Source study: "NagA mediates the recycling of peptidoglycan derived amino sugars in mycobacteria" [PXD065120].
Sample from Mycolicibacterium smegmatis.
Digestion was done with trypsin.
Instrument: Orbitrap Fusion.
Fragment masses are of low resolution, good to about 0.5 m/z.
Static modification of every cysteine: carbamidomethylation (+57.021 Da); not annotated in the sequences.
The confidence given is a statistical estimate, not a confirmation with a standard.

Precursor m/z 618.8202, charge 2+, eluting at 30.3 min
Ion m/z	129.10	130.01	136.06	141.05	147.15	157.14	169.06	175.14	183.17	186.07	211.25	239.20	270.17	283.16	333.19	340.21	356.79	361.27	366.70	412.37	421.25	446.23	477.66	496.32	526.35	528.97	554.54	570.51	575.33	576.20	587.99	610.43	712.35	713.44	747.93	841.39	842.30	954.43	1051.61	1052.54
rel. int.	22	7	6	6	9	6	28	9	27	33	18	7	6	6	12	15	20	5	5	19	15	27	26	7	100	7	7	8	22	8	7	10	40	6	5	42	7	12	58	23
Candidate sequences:
#1 GQPLEHELTGR (99%)
Modifications: none | Monoisotopic mass: 1235.6258 Da | Precursor mass error: -0.0 ppm | Share of listed intensity explained: 74% | Bonds covered: 8 of 10 | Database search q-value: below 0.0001 | Source protein: Allophanate hydrolase (atzF, A0QUF4) | Protein's organism: Mycolicibacterium smegmatis | Neutral mass: 1235.626 Da | Stretches of unproven order: G1-Q2, T9-G10
Marked peaks:
- y9++, 526.35
- y9+, 1051.61
- y7+, 841.39
- y6+, 712.35
- b2+, 186.07
- b2-NH3+, 169.06
- y4+, 446.23
- y8++, 477.66
- y9+ 13C, 1052.54
- y5+, 575.33
- y6++, 356.79
- y7-H2O++, 412.37
- y7++, 421.25
- y8+, 954.43
- y3+, 333.19
- y1+, 175.14
- y5+ 13C, 576.20
- y7+ 13C, 842.30
- y1-H2O+, 157.14
- y6+ 13C, 713.44
- b3+, 283.16